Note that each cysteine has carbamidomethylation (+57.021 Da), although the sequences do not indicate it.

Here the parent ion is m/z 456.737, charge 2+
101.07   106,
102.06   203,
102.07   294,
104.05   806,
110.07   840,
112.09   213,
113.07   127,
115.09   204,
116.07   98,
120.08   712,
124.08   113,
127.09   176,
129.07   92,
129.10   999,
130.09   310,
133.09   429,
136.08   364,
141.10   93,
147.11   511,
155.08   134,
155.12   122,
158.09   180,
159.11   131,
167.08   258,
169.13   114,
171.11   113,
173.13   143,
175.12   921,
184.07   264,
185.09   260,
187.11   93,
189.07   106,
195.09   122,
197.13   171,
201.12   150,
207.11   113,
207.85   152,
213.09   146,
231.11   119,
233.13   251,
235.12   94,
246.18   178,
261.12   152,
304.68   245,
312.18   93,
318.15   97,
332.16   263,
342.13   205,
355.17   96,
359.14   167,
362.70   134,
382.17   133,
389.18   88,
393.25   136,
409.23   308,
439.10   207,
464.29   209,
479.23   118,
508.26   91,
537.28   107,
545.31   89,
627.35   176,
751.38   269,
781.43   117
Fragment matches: 104.05: immonium M, 120.08: immonium F, 129.10: y1-H2O, 130.09: y1-NH3, 136.08: immonium Y, 147.11: y1, 189.07: b2, 246.18: y2, 318.15: internal GPY, 332.16: internal PYA, 362.70: y6²⁺, 382.17: internal YAF, 389.18: internal GPYA, 393.25: y3, 464.29: y4, 479.23: internal PYAF, 627.35: y5, 781.43: y7
Assignment: MGPYAFVK, 99%
Mods: none
Cleavages seen: 7 of 7
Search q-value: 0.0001
Protein: Uncharacterized protein (NCU07112, Q7S663)
Position in protein: 305-312
Protein's organism: Neurospora crassa
Precursor neutral mass: 911.459 Da
Residues whose order the peaks leave open: none

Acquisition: The sample originates from Neurospora crassa. Sample conditions: strain: FGSC 2489; genotype: wild type; medium: Vogel's salts, pre-grown on 2% sucrose; treatment: glucomannodextrins; dose: 2 mM; time: 2 minute; extract: IMAC phosphopeptide enrichment. The protease used was trypsin. These spectra were measured on Q Exactive.